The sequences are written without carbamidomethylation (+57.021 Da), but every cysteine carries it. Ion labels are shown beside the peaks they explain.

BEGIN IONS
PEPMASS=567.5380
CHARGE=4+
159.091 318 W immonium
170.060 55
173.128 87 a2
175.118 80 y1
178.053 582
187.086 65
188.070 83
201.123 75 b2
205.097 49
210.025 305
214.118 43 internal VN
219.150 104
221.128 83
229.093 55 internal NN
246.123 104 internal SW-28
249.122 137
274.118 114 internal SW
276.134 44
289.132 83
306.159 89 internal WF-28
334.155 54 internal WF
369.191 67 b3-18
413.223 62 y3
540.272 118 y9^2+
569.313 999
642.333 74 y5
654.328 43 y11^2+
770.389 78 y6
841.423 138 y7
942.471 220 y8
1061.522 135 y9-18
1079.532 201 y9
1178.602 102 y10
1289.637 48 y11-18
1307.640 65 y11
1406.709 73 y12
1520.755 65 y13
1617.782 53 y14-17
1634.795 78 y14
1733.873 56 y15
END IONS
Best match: ISWFVNNVEVHTAQTQTHR [99%]
Chemical formula: C100H151N31O30
Calculated monoisotopic mass: 2266.1243 Da
Intensity explained: 51%
Bonds covered: 14 of 18
Order not fixed by the main ion series: I1-S2, W3-F4, T15-Q16, T17-H18

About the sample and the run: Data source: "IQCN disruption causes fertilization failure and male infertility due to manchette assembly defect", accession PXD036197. Sample origin: Mus musculus. Testis lysates immunoprecipitated with calmodulin 1/2/3 antibody cross-linked to Protein A/G magnetic beads; eluents analysed by nanoLC-MS/MS on Q Exactive HF(-X), HCD; MaxQuant LFQ. Recorded for this sample: strain: C57BL/6J; material: testis; time: 8 weeks of age; extract: calmodulin immunoprecipitation eluate. Digestion: trypsin. MS used: Q Exactive HF. Fragments with a clear isotope pattern were recalculated as singly charged ions.